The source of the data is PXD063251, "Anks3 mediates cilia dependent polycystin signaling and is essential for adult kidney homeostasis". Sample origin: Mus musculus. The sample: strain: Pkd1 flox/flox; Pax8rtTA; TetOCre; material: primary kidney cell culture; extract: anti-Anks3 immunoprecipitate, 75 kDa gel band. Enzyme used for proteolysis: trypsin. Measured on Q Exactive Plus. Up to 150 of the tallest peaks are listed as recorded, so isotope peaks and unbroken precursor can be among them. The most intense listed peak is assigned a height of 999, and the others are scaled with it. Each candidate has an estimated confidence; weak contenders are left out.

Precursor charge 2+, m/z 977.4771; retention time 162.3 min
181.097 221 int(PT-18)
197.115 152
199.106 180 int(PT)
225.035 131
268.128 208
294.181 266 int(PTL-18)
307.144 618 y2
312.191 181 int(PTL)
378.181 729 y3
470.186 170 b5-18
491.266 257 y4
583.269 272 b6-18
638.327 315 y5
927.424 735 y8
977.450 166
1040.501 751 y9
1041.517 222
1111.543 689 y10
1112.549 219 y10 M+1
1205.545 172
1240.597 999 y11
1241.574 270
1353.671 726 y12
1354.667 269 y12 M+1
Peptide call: DSSPTLLEALSSDFLAC[Carbamidomethyl]K - 99%
Mods: carbamidomethylation on C17
Calculated monoisotopic mass: 1952.9401 Da
Explained intensity: 85%
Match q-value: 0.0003
Measured neutral mass: 1952.940 Da
Residues whose order the peaks leave open: D1-L6, S11-D13, C17-K18